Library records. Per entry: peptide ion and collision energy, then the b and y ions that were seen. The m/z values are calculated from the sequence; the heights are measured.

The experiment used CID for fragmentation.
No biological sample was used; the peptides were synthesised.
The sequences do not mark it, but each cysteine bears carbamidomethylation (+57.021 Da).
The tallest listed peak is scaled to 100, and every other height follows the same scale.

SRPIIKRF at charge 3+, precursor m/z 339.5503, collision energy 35
166.086	11	y1
225.645	6	y3++
244.140	9	b2
282.187	25	y4++
284.184	13	b5++
322.187	23	y2
387.255	19	y6++
426.282	13	b7++
450.282	100	y3
454.277	98	b4
563.366	19	y4
567.361	9	b5

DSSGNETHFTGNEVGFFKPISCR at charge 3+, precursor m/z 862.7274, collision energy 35
316.663	2	y5++
335.150	2	y2
380.710	4	y6++
414.660	2	b8++
422.182	4	y3
454.245	6	y7++
527.779	7	y8++
535.266	4	y4
538.718	4	b10++
556.289	8	y9++
567.228	3	b11++
590.205	8	b6
605.824	30	y10++
624.250	3	b12++
632.318	100	y5
670.345	6	y11++
688.771	7	b13++
691.253	9	b7
727.366	9	y12++
738.305	5	b14++
755.877	10	y13++
760.413	34	y6
766.816	21	b15++
806.401	46	y14++
828.312	19	b8
840.350	13	b16++
879.935	33	y15++
907.482	26	y7
913.884	12	b17++
948.465	54	y16++
975.380	15	b9
977.932	7	b18++
998.989	38	y17++
1026.458	6	b19++
1054.550	15	y8
1063.510	11	y18++
1076.428	11	b10
1083.000	3	b20++
1111.572	29	y9
1120.531	6	y19++
1126.516	3	b21++
1133.449	4	b11
1149.042	8	y20++
1192.558	7	y21++
1206.532	5	b22++
1210.640	5	y10
1247.492	4	b12
1339.683	12	y11
1376.535	13	b13
1475.603	7	b14
1510.747	1	y13
1532.625	5	b15
1679.693	4	b16
1826.762	2	b17

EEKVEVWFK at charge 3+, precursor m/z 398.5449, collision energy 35
147.113	2	y1
240.634	30	y3++
290.168	46	y4++
294.181	16	y2
354.689	8	y5++
357.687	2	b6++
387.187	57	b3
450.727	2	b7++
468.271	37	y7++
480.261	100	y3
579.329	52	y4
708.372	5	y5

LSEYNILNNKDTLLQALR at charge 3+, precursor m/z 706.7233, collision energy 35
288.203	4	y2
300.695	2	y5++
330.166	3	b3
357.237	2	y6++
359.240	11	y3
465.274	3	y8++
487.299	36	y4
493.229	4	b4
529.322	4	y9++
586.343	16	y10++
600.383	47	y5
607.272	6	b5
643.365	45	y11++
652.828	12	b11++
699.907	31	y12++
713.467	13	y6
720.356	10	b6
756.449	20	y13++
759.894	17	b13++
813.470	43	y14++
814.515	24	y7
816.436	18	b14++
833.440	8	b7
880.465	7	b15++
895.002	63	y15++
915.983	8	b16++
929.541	14	y8
947.483	3	b8
959.523	100	y16++
972.525	6	b17++
1003.039	56	y17++
1061.526	2	b9
1405.696	1	b12

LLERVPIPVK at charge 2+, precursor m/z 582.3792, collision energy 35
227.175	1	b2
246.181	3	y2
343.234	41	y3
354.724	4	b6++
404.774	5	y7++
411.266	1	b7++
459.792	20	b8++
469.295	2	y8++
509.326	3	b9++
512.319	4	b4
525.837	4	y9++
553.371	6	y5
611.388	7	b5
652.439	2	y6
708.440	4	b6
808.540	3	y7
821.524	100	b7
937.583	6	y8
1017.646	32	b9